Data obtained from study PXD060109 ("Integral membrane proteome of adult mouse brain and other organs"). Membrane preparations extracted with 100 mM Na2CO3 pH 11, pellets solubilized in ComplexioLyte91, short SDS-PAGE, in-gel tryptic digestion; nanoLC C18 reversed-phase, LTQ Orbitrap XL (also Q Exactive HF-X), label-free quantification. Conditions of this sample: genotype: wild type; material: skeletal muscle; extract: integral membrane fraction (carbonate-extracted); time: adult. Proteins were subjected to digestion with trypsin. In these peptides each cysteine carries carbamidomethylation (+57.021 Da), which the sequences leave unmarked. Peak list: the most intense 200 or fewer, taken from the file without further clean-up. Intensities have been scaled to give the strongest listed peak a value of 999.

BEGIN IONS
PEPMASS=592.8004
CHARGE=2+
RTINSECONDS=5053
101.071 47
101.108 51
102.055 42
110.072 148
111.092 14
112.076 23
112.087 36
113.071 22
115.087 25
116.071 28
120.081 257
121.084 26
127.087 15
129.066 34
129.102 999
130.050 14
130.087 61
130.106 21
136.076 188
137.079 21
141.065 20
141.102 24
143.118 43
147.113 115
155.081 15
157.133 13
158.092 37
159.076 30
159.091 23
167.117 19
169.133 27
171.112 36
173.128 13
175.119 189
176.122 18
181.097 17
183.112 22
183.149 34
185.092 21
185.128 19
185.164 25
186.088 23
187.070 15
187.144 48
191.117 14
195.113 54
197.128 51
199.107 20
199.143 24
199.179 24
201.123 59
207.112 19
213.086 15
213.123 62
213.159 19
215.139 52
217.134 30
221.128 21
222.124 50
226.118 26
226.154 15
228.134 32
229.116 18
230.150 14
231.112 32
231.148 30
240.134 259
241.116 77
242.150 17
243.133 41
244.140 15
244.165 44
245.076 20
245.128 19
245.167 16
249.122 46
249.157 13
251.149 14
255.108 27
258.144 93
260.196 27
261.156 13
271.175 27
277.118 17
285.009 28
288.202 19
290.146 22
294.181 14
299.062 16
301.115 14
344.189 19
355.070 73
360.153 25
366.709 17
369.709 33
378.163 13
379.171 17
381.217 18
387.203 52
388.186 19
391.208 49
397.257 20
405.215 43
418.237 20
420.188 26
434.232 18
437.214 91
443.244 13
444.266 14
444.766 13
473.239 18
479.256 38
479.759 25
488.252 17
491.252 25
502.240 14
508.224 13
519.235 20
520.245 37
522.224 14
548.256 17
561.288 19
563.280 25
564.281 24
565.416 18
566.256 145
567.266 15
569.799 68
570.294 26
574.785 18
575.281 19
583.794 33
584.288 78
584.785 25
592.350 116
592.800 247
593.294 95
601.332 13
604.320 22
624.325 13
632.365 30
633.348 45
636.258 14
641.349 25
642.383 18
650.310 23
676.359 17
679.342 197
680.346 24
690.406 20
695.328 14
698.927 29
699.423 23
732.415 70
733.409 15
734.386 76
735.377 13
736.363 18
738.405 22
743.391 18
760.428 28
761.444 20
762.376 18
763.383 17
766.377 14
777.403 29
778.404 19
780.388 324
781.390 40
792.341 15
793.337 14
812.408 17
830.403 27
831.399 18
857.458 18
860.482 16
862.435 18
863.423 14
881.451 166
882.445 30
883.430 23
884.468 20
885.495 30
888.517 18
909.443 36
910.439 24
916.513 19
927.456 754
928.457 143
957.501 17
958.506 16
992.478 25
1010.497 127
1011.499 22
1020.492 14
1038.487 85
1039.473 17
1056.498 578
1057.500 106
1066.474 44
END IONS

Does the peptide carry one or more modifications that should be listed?
Yes, the peptide is modified: formylation on S8.

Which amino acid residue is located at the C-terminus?
Arginine, written R.

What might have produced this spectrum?
  KEFTLEFS(+27.99)R (prob. 90%)

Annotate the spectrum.
101.108 (a1), 102.055 (imm E), 112.087 (imm R-NH3), 120.081 (imm F), 121.084 (imm F 13C), 158.092 (y1-NH3), 175.119 (y1), 176.122 (y1 13C), 187.144 (TL-CO internal), 197.128 (TL-H2O internal), 215.139 (TL internal), 221.128 (FT-CO internal), 230.150 (a2), 231.112 (FT-H2O internal), 240.134 (b2-H2O), 241.116 (b2-NH3), 243.133 (LE internal), 249.122 (FT internal), 258.144 (b2), 277.118 (EF internal), 290.146 (y2), 360.153 (EFT-H2O internal), 378.163 (EFT internal), 387.203 (b3-H2O), 388.186 (b3-NH3), 405.215 (b3), 420.188 (y3-NH3), 437.214 (y3), 488.252 (b4-H2O), 491.252 (EFTL internal), 566.256 (y4), 583.794 (precursor-H2O(2+)), 584.288 (precursor-NH3(2+)), 584.785 (precursor-NH3(2+) 13C), 592.800 (precursor(2+)), 601.332 (b5-H2O), 679.342 (y5), 680.346 (y5 13C), 762.376 (y6-H2O), 763.383 (y6-H2O 13C), 780.388 (y6), 781.390 (y6 13C), 909.443 (y7-H2O), 910.439 (y7-H2O 13C), 927.456 (y7), 928.457 (y7 13C), 992.478 (b8-H2O), 1038.487 (y8-H2O), 1039.473 (y8-NH3), 1056.498 (y8), 1057.500 (y8 13C)

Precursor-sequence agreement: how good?
Compared with the calculated m/z (592.8009), the error amounts to -0.9 ppm.